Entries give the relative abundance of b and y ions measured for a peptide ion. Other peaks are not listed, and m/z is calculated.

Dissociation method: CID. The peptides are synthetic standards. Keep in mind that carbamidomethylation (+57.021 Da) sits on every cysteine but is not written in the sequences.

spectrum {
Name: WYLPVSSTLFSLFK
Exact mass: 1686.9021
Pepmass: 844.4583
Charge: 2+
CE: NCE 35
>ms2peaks
294.181 [0.01] y2
350.150 [0.26] b2
407.265 [0.02] y3
463.234 [0.21] b3
494.297 [0.02] y4
515.284 [0.01] y9(2+)
613.345 [0.06] y11(2+)
641.366 [0.04] y5
659.355 [0.02] b5
669.887 [0.26] y12(2+)
746.387 [0.03] b6
754.450 [0.01] y6
855.497 [0.03] y7
942.529 [0.05] y8
1029.562 [0.07] y9
1047.551 [0.01] b9
1128.630 [0.03] y10
1194.619 [0.02] b10
1225.683 [1.00] y11
1338.767 [0.13] y12
1394.735 [0.01] b12
}

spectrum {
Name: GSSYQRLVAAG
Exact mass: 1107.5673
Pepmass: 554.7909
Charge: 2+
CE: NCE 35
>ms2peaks
218.114 [0.08] y3
317.182 [0.03] y4
430.266 [0.01] y5
439.248 [0.02] y8(2+)
446.238 [0.05] b8(2+)
481.756 [0.25] b9(2+)
482.764 [0.10] y9(2+)
517.275 [1.00] b10(2+)
523.215 [0.06] b5
526.280 [0.01] y10(2+)
586.367 [0.03] y6
679.316 [0.03] b6
714.426 [0.04] y7
792.400 [0.06] b7
891.468 [0.44] b8
962.505 [0.14] b9
}

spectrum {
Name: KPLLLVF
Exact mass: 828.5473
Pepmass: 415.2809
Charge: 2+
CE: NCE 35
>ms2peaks
166.086 [0.46] y1
226.155 [0.02] b2
265.155 [0.11] y2
332.741 [0.07] b6(2+)
339.239 [0.01] b3
378.239 [0.05] y3
452.323 [0.07] b4
565.407 [0.17] b5
604.407 [0.01] y5
664.476 [1.00] b6
}

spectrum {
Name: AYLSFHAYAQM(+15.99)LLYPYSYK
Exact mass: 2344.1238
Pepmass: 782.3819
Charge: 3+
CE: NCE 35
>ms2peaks
310.176 [0.02] y2
348.192 [0.02] b3
397.208 [0.02] y3
410.697 [0.02] y6(2+)
523.781 [0.02] y8(2+)
560.271 [0.02] y4
576.777 [0.06] b10(2+)
597.299 [0.07] y9(2+)
650.295 [0.52] b11(2+)
657.324 [0.39] y5
661.328 [0.06] y10(2+)
696.847 [0.08] y11(2+)
706.837 [0.43] b12(2+)
719.351 [0.03] b6
763.379 [0.78] b13(2+)
820.388 [1.00] y6
844.911 [0.25] b14(2+)
882.427 [0.01] y14(2+)
893.437 [0.02] b15(2+)
933.472 [0.44] y7
953.452 [0.11] b8
955.961 [0.02] y15(2+)
974.969 [0.03] b16(2+)
999.477 [0.09] y16(2+)
1018.485 [0.03] b17(2+)
1024.489 [0.07] b9
1046.556 [0.13] y8
1056.019 [0.12] y17(2+)
1152.547 [0.08] b10
1193.591 [0.03] y9
1299.583 [0.04] b11
1412.667 [0.02] b12
}

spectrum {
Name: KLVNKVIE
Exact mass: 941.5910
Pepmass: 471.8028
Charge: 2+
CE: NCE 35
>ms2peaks
148.060 [0.13] y1
242.186 [0.08] b2
261.145 [0.34] y2
341.255 [0.18] b3
360.213 [0.02] y3
398.276 [1.00] b7(2+)
407.755 [0.05] y7(2+)
455.298 [0.21] b4
488.308 [0.05] y4
583.393 [0.18] b5
602.351 [0.17] y5
682.461 [0.34] b6
701.419 [0.58] y6
795.545 [0.26] b7
814.503 [0.57] y7
}